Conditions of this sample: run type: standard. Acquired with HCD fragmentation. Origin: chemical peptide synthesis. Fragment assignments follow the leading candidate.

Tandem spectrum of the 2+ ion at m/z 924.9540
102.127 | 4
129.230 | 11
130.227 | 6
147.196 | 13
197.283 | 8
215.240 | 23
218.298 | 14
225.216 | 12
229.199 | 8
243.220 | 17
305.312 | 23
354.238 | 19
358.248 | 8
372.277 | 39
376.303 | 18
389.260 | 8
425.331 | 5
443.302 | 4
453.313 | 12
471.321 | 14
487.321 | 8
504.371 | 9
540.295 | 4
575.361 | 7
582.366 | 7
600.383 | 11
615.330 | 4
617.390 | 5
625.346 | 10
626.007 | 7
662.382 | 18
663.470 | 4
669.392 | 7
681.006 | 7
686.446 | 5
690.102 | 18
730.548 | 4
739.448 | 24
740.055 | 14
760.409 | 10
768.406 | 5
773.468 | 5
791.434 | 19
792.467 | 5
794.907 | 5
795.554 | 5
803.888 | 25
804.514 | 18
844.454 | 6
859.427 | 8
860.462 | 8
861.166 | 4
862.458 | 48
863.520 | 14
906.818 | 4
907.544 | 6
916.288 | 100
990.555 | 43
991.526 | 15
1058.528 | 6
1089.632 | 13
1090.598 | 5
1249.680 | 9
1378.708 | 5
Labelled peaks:
- 803.888: y15 2+
- 1058.528: b9
Interpretation: EIEVEC(cam)VKAESAQASAK (uncertain, 60%); else other (uncertain, 40%)